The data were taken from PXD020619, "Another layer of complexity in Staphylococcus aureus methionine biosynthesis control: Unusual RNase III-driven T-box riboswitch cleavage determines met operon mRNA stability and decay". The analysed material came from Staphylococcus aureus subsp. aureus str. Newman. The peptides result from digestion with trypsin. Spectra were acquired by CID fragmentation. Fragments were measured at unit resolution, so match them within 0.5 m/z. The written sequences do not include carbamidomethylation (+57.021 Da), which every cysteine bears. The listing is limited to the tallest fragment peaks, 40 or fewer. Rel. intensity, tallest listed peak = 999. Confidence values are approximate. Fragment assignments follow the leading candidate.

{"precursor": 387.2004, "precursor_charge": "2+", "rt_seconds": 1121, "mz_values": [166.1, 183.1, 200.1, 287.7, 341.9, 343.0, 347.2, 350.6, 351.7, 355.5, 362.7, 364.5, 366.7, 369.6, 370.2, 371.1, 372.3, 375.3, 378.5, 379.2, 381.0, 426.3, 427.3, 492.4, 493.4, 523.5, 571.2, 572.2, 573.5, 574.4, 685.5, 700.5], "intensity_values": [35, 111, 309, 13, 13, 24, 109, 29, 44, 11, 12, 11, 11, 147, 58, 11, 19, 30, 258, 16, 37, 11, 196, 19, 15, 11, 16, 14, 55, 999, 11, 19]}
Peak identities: [(370.2, "y3+"), (427.3, "y4+"), (574.4, "y5+"), (351.7, "y6++"), (200.1, "b2+"), (347.2, "b3+"), (183.1, "b2-NH3+"), (378.5, "p-H2O++"), (371.1, "y3+ iso1")]
Top hit: AQFGGQR(+10) (99%)
Modified residues: a heavy SILAC label on R7
Calculated mass: 772.3856 Da
Precursor error: +0.9 ppm
Explained intensity: 78%
Backbone bonds with an ion: 4 of 6
Protein's organism: Staphylococcus aureus
Observed mass: 772.386 Da